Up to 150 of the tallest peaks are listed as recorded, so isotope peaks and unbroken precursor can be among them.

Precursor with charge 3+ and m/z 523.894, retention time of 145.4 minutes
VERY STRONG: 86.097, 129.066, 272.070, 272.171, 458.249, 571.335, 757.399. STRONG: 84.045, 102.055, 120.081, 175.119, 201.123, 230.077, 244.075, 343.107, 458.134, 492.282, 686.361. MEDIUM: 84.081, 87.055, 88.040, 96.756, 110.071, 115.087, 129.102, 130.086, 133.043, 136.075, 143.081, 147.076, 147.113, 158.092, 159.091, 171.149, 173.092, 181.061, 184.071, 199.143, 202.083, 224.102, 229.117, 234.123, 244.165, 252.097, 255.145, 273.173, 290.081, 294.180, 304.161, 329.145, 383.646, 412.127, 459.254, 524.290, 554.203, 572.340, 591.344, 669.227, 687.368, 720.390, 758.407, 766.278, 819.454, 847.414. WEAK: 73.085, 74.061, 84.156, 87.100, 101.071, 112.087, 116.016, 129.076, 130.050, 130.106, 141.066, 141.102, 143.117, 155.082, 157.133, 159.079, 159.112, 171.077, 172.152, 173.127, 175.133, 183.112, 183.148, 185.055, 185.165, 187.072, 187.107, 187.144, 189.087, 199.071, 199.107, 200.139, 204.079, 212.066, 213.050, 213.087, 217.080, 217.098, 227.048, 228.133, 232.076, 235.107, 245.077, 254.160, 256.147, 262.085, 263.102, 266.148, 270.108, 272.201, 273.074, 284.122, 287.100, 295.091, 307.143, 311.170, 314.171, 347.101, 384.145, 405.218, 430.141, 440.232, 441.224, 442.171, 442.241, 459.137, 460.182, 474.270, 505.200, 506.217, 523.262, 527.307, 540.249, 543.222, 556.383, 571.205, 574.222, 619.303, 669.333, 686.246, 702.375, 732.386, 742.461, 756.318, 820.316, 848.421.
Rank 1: FDGNAISVPDSC(cam)C(cam)K [90%]
Modified residues: carbamidomethylation on C12 and carbamidomethylation on C13
Calculated mass: 1568.6599 Da
Intensity explained: 15%
Order not fixed by the main ion series: F1-D2, G3-A5, I6-V8, S11-C12
Peaks accounted for:
| m/z | ion |
|---|---|
| 147.11 | y1 |
| 74.06 | y1++ |
| 307.14 | y2 |
| 554.20 | y4 |
| 669.23 | y5 |
| 766.28 | y6 |
| 383.65 | y6++ |
| 263.10 | b2 |
| 505.20 | b5 |
| 129.10 | y1-H2O |
| 130.09 | y1-NH3 |
| 235.11 | a2 |
| 84.08 | Imm-K-NH3 |
| 86.10 | Imm-L/I |
| 87.06 | Imm-N |
| 88.04 | Imm-D |
| 120.08 | Imm-F |
| 133.04 | Imm-C(cam) |
| 87.10 | Imm-L/I isotope |
| 130.11 | y1-H2O isotope |
| 384.15 | y6++ isotope |
Probable co-eluting peptide: VVDLLSDER [z=2] - y1 175.12, b2 199.14, y2 304.16, b3 314.17, y4 506.22, y5 619.30, y6 732.39, y7 847.41

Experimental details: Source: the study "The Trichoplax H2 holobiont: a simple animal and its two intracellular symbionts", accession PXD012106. Species: Trichoplax sp. H2. Recorded for this sample: material: whole animals. Digestion enzyme: trypsin. Fragmentation: HCD; instrument: Q Exactive.